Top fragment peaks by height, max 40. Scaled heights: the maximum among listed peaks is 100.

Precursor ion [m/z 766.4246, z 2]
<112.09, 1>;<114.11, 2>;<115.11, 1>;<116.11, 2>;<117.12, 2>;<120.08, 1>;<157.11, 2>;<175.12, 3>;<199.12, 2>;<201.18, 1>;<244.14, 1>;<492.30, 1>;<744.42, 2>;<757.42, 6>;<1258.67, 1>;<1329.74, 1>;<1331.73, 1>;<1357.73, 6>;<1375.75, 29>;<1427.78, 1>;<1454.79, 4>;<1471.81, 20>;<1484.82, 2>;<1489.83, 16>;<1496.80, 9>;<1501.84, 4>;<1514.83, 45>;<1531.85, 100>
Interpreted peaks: imm(R-NH3) at 112.09; imm(F) at 120.08; y1-H2O at 157.11; y1 at 175.12; b2 at 244.14; y4 at 492.30; precursor-H2O²⁺ at 757.42; b12 at 1258.67; a13 at 1329.74; b13 at 1357.73; y13 at 1375.75; precursor at 1531.85
Peptide call: RSPTLGASNRAFVR
Confidence: 90%
Other candidates: none
Calculated mass: 1530.8379 Da; Error: -2.1 ppm; Cleavages seen: 5 of 13; Protein match: Myeloperoxidase (MPO, P05164); Taxon: Homo sapiens

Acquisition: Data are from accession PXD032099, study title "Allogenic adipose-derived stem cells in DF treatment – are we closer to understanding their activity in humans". This one is from Homo sapiens. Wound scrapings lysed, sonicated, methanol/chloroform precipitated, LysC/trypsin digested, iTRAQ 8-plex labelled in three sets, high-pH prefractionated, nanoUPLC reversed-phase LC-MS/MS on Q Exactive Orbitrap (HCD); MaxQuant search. Sample details: material: wound scraping; clinical group: neuropathic diabetic foot ulcer. Digestion: trypsin. Acquisition was done on Q Exactive. Fragments with a clear isotope pattern were recalculated as singly charged ions.